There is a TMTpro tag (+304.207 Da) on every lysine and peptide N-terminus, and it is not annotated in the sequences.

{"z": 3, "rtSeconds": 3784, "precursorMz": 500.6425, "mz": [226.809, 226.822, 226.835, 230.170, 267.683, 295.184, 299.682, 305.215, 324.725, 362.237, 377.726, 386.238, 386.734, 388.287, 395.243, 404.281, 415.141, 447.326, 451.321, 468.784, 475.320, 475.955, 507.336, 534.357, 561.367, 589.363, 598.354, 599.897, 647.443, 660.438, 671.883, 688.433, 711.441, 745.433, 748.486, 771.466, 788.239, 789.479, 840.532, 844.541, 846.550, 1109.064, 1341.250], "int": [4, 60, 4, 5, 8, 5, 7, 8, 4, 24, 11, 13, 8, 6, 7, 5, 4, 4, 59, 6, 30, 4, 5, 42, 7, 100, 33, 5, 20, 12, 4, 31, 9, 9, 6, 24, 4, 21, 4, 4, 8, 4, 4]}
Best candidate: GLNVTIM[+15.9949]K [0.99]
Chemical formula: C54[13C]14H120N12[15N]4O18S
Theoretical neutral mass: 1498.9038 Da
Share of listed intensity explained: 69%
Cleavages seen: 7 of 7
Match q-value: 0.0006
Observed mass: 1498.906 Da
Ions assigned: 451.321 y1 | 598.354 y2 | 299.682 y2++ | 711.441 y3 | 362.237 b1 | 475.320 b2 | 589.363 b3 | 688.433 b4 | 789.479 b5 | 534.357 y2-CH4SO | 267.683 y2-CH4SO++ | 647.443 y3-CH4SO | 748.486 y4-CH4SO | 771.466 b5-H2O | 447.326 a2 | 561.367 a3 | 660.438 a4 | 305.215 cleaved tag

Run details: The peptides result from digestion with trypsin. These spectra were measured on Orbitrap Fusion Lumos.